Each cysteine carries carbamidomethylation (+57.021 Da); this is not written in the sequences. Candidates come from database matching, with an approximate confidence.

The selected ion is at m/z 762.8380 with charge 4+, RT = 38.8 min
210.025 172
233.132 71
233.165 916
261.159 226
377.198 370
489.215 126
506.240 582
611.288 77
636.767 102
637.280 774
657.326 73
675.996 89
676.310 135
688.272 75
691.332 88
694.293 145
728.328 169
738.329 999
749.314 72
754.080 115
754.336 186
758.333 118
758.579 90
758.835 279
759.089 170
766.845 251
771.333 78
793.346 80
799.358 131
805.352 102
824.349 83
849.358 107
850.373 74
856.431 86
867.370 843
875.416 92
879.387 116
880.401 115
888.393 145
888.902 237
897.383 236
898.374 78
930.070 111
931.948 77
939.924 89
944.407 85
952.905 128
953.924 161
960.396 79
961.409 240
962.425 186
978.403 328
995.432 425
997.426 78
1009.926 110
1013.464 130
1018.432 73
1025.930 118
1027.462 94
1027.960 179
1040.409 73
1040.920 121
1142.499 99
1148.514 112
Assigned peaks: 377.198 [y3] | 506.240 [y4] | 637.280 [y5] | 738.329 [y6] | 867.370 [y7] | 995.432 [y8] | 1142.499 [y9] | 758.835 [y12++] | 1040.409 [y17++] | 930.070 [y24+++] | 261.159 [b2] | 856.431 [b8] | 766.845 [b14++] | 953.924 [b17++] | 1027.462 [b18++] | 489.215 [y4-NH3] | 849.358 [y7-H2O] | 978.403 [y8-NH3] | 233.165 [a2] | 758.333 [prec-H2O++++] | 758.579 [prec-NH3++++] | 1027.960 [b18++ iso1] | 1040.920 [y17++ iso1]
Interpretation: FLSNGHVTIPGQQDKDMFQETMEAMR with a calcium ion in place of two protons (+37.947 Da) (unlocalised)
Reliability: 0.40
Other possibilities: none of these [0.60]
Precursor neutral mass: 3047.323 Da

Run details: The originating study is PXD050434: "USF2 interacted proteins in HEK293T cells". The sample is from Homo sapiens. Sample details: strain: HEK293T; material: cells; genotype: overexpression of GFP-USF2; treatment: GFP-Trap pull-down (bait GFP-USF2); extract: GFP-Trap eluate. Peptides were produced with trypsin as the protease. Fragmentation by HCD; spectra measured on Orbitrap Exploris 240.